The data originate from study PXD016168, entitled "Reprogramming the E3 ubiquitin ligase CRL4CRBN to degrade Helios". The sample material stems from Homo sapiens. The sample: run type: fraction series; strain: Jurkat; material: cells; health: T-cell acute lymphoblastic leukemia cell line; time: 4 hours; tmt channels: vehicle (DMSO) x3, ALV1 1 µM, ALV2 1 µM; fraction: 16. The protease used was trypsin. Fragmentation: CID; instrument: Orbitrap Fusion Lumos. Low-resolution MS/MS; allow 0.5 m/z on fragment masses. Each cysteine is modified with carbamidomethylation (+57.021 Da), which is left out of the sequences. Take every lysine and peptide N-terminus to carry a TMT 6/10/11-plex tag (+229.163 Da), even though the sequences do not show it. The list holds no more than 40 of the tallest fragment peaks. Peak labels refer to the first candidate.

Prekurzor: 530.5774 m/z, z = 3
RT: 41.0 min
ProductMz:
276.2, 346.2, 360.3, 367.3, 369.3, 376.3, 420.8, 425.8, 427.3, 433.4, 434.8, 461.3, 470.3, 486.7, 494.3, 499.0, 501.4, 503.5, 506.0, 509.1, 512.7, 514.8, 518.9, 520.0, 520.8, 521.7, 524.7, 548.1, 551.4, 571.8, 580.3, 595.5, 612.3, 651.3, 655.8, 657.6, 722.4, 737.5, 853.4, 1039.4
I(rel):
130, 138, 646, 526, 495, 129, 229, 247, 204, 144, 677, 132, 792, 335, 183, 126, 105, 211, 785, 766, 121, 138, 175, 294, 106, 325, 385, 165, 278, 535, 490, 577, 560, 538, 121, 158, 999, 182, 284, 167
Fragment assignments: 580.3: y4, 651.3: y5 +A, 722.4: y6 +A, 853.4: y7 +M, 427.3: y7²⁺, 1039.4: y8 +W, 612.3: y10²⁺ +PS, 367.3: b1 +H, 551.4: b3 +PS, 276.2: b3²⁺, 737.5: b4 +W, 369.3: b4²⁺, 434.8: b5²⁺ +M, 470.3: b6²⁺ +A, 506.0: b7²⁺ +A, 655.8: b9²⁺ +YH, 486.7: b10³⁺ +M(+15.99), 425.8: b5-H2O²⁺, 461.3: b6-H2O²⁺, 524.7: precursor-H2O³⁺
Proposed sequence: HPSWMAAYHM(+15.99)N (99%)
PTMs: oxidation on M10
Molecular formula: C68[13C]4H101N18[15N]O18S2
Monoisotopic mass: 1588.7118 Da
Error: -0.9 ppm
Share of listed intensity explained: 61%
Bond coverage: 8 of 10
Measured neutral mass: 1588.710 Da
Specificity: one end was not made by the enzyme